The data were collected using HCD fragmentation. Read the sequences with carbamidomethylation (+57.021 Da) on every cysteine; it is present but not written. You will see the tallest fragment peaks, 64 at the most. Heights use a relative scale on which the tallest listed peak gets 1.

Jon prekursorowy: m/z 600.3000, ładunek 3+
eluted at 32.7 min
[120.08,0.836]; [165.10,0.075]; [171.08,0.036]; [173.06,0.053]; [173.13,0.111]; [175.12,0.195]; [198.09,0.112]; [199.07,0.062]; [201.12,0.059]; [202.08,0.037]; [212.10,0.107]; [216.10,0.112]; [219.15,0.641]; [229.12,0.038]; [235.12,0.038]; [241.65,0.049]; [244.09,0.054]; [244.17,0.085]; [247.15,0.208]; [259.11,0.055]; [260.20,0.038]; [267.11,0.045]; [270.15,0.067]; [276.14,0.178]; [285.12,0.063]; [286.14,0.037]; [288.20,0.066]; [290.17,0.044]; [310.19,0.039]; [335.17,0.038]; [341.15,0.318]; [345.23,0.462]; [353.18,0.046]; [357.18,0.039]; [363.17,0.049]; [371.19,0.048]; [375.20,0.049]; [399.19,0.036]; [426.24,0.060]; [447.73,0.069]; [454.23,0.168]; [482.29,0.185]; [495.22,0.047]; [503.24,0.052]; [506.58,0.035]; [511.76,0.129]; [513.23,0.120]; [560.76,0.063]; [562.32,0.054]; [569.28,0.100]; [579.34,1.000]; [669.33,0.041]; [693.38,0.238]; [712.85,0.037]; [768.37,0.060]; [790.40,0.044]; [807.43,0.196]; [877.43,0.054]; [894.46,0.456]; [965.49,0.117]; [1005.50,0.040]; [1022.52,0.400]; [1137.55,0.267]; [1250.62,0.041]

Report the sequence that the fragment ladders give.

Neutral mass 1797.878 Da (precursor m/z 600.3000, 3+).

y series (read from the C-terminus; start 19.018, water plus a proton):
y1 175.12: +156.10 = R
y2 288.20: +113.08 = L/I
y3 345.23: +57.03 = G
y4 482.29: +137.06 = H
y5 579.34: +97.05 = P
y6 693.38: +114.04 = N
y7 807.43: +114.05 = N
y8 894.46: +87.03 = S
y9 965.49: +71.03 = A
y10 1022.52: +57.03 = G
y11 1137.55: +115.03 = D
y12 1250.62: +113.07 = L/I
Gap from the last y ion to MH+: 548.27 = an unassigned stretch

b ions in order from the N-terminus, measured from a proton (1.007):
b2 247.15: +246.14 = a gap that fits F + V (order open)
b3 375.20: +128.05 = Q

The complement of y 1250.62 lies 174.07 from b 375.20: a mass that would fit S + S

What the steps support is {246.14}Q{174.07}LDGASNNPHGLR; they leave the rest open. I and L are not distinguished.

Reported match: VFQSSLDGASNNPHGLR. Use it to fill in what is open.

Gap 246.14 -> VF (246.137)
Gap 174.07 -> SS (174.064)
Peptide mass: 1797.876 Da (calculated).

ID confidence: 0.99
Annotation: 579.34 = y5; 120.08 = Imm-F; 219.15 = a2; 345.23 = y3; 894.46 = y8; 1022.52 = y10; 1137.55 = y11; 693.38 = y6; 247.15 = b2; 807.43 = y7; 175.12 = y1; 482.29 = y4; 276.14 = int. FQ; 511.76 = y10^2; 965.49 = y9; 198.09 = int. QS-H2O; 216.10 = int. QS; 173.13 = int. SL-CO; 212.10 = int. NP; 569.28 = y11^2; 447.73 = y8^2; 288.20 = y2; 560.76 = y11-NH3^2; 768.37 = y15-NH3^2; 201.12 = int. SL; 877.43 = y8-NH3; 562.32 = y5-NH3; 244.09 = int. DGA; 173.06 = int. DG; 503.24 = y10-NH3^2; 363.17 = int. FQS; 241.65 = y4^2; 375.20 = b3; 290.17 = y5^2; 790.40 = y7-NH3; 1250.62 = y12; 669.33 = y13^2; 1005.50 = y10-NH3; 357.18 = int. LDGA; 229.12 = int. LD; 235.12 = int. PH; 202.08 = int. SN; 712.85 = y14^2; 286.14 = int. LDG